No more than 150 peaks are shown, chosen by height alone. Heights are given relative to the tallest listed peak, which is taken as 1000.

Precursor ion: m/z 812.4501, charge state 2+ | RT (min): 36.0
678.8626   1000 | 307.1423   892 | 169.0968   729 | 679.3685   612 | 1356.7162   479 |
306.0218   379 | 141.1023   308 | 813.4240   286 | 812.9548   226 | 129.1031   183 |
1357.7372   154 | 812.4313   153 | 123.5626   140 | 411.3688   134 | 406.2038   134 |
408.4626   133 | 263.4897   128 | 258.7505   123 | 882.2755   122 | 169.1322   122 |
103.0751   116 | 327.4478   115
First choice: APVPAGQKELNIVC(cam)K
Match confidence: 90%
Runners-up: nothing close
Molecular formula: C71H122N20O21S; Theoretical neutral mass: 1622.8814 Da; Precursor mass error: +2.6 ppm; Share of listed intensity explained: 62%; Bond coverage: 4 of 14; Species: Homo sapiens; Observed mass: 1622.886 Da; Residues the ladder does not order: A1-P2, P4-I12, C14-K15
Peak annotations: 141.1023 (a(2)+), 169.0968 (b(2)+), 307.1423 (y(2)+), 406.2038 (y(3)+), 678.8626 (y(12)++), 679.3685 (y(12)++ isotope), 1356.7162 (y(12)+)

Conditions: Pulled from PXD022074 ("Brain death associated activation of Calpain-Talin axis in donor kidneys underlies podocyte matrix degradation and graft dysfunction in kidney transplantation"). Taxon: Homo sapiens. Conditions of this sample: run type: fraction series; material: kidney cortex biopsy, pooled; fraction: gel slice 12. The digesting enzyme was trypsin. Instrument of acquisition: Q Exactive HF.